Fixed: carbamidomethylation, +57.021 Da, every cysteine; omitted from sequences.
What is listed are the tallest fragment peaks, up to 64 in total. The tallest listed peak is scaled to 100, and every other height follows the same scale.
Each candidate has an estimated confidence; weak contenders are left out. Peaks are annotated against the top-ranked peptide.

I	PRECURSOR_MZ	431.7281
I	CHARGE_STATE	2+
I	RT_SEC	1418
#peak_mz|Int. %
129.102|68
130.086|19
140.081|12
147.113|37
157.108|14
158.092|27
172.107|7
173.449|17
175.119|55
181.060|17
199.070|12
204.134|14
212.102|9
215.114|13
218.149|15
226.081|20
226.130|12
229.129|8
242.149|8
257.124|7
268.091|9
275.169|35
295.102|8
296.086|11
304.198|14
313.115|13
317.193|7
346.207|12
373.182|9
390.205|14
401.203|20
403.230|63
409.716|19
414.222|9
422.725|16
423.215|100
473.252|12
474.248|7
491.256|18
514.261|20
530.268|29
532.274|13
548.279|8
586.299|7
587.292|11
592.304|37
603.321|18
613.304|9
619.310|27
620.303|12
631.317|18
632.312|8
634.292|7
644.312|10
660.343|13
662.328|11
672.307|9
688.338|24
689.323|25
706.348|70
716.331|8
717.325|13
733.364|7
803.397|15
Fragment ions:
| m/z | ion |
|---|---|
| 157.108 | y1-18 |
| 158.092 | y1-17 |
| 175.119 | y1 |
| 215.114 | y2-17 |
| 257.124 | b5-17^2+ |
| 373.182 | y4-17 |
| 390.205 | y4 |
| 422.725 | p-18^2+ |
| 423.215 | p-17^2+ |
| 491.256 | y5 |
| 530.268 | b5 |
| 592.304 | y6 |
| 603.321 | a6 |
| 613.304 | b6-18 |
| 631.317 | b6 |
| 660.343 | a7 |
| 688.338 | b7 |
| 689.323 | y7-17 |
| 706.348 | y7 |
Putative IDs:
  RNTTGTGR, 0.99
Modified residues: none
Chemical formula: C32H59N15O13
Theoretical neutral mass: 861.4417 Da
Mass error: -0.0 ppm
Explained intensity: 42%
Backbone bonds with an ion: 7 of 7
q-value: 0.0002

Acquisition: Origin (species): Homo sapiens. Sample details: strain: HEK293T; material: cells; genotype: 3x-FLAG empty vector; treatment: anti-FLAG pull-down; extract: anti-FLAG immunoprecipitation. Digestion of the proteins employed trypsin. Spectra from Orbitrap Fusion, fragmentation method HCD.